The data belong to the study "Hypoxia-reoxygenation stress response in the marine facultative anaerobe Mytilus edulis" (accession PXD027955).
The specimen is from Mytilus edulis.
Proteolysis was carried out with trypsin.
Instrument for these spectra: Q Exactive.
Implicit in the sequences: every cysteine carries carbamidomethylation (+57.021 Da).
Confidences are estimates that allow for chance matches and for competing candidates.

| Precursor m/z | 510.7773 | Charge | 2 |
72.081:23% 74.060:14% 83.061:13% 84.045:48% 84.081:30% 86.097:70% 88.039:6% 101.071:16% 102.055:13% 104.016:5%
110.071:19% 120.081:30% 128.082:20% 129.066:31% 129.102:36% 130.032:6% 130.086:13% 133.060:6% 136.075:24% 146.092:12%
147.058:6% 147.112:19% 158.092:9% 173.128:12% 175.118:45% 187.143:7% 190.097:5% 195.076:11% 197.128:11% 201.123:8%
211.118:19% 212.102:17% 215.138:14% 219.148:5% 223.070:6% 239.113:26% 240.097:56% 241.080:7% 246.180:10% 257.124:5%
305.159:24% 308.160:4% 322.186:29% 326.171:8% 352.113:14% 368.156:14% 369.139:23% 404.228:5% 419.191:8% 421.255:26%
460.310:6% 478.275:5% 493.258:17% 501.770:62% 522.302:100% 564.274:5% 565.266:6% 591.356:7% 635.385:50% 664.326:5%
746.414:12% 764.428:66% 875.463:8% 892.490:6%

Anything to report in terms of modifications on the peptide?
None to report.

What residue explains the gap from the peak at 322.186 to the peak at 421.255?
The match is valine (V): gap 99.069, residue mass 99.068.

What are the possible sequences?
* QQEITVFR: 0.99

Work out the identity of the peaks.
V immonium (72.08), T immonium (74.06), E-H2O immonium (84.05), L/I immonium (86.10), a1 (101.07), E immonium (102.06), F immonium (120.08), y1-NH3 (158.09), internal TV-CO (173.13), y1 (175.12), internal IT-CO (187.14), internal IT-H2O (197.13), internal TV (201.12), internal IT (215.14), b2-H2O (239.11), b2-NH3 (240.10), b2 (257.12), y2-NH3 (305.16), y2 (322.19), b3-H2O (368.16), b3-NH3 (369.14), y3-NH3 (404.23), y3 (421.26), p-H2O(2+) (501.77), y4 (522.30), y5 (635.39), y6-H2O (746.41), y6 (764.43), y7-NH3 (875.46), y7 (892.49)

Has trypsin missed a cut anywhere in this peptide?
None.

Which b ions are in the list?
b2.

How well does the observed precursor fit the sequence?
The mass error is +0.1 ppm, as the calculated m/z is 510.7773.